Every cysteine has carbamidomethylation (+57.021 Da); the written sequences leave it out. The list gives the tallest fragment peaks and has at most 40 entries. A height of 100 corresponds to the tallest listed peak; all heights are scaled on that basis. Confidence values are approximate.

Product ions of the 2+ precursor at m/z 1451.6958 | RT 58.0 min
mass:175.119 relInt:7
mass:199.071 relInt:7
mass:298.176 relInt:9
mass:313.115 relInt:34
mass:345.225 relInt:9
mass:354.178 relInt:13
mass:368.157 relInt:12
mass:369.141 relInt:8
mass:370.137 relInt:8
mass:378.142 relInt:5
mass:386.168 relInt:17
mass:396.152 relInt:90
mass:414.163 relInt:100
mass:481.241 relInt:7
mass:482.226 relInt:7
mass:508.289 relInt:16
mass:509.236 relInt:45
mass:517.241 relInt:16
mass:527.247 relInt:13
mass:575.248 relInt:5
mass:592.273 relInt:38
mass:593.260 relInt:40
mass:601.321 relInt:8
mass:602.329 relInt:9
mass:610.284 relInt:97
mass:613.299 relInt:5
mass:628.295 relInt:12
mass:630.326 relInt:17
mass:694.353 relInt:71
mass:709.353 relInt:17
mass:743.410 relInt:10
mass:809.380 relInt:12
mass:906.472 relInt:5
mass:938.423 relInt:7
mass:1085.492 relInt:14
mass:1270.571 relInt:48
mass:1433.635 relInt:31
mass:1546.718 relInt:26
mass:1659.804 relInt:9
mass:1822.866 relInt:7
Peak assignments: -
ID: none found
Precursor neutral mass: 2901.377 Da

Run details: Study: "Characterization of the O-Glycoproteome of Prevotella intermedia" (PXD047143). Source species: Prevotella intermedia ATCC 25611 = DSM 20706. Sample details: strain: ATCC 25611. Digestion: trypsin. For these measurements the instrument was Orbitrap Fusion Lumos.